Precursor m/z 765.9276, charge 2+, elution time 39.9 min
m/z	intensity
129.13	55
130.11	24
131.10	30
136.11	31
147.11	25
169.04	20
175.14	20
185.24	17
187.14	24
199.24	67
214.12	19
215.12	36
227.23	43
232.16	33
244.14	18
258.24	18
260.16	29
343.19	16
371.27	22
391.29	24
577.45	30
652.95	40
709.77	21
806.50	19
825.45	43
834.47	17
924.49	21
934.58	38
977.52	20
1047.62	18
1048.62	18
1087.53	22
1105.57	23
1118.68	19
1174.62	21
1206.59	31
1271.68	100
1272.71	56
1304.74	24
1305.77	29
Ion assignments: 147.11 is y1 | 260.16 is y2 | 577.45 is y5 | 806.50 is y7 | 934.58 is y8 | 1047.62 is y9 | 1118.68 is y10 | 1304.74 is y12 | 652.95 is y12++ | 709.77 is y13++ | 227.23 is b2 | 1271.68 is b12 | 129.13 is y1-H2O | 199.24 is a2 | 136.11 is immonium Y | 1272.71 is b12 13C
Hits:
1) LLGEALKDNPGYLK	0.99
Chemical formula: C70H115N17O21
Intensity explained: 52%
Bonds covered: 9 of 13
Organism: Exaiptasia diaphana
Precursor neutral mass: 1529.841 Da

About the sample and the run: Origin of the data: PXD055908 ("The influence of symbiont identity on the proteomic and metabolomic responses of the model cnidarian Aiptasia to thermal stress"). The sample is from Exaiptasia diaphana. The study asks how the identity of the dinoflagellate symbiont (native Breviolum minutum versus non-native Symbiodinium microadriaticum or Durusdinium trenchii) shapes the host proteome and metabolome response of the anemone Aiptasia to heat stress. Inoculated anemones were kept at control temperature or ramped to 32 °C, with 5 replicate jars per symbiont and temperature, and the host fraction was analysed. Sample details: material: host tissue fraction (symbionts removed). Proteins were digested with trypsin. Acquired on Orbitrap Fusion Lumos with HCD. The fragment scans are low resolution (about ±0.5 m/z).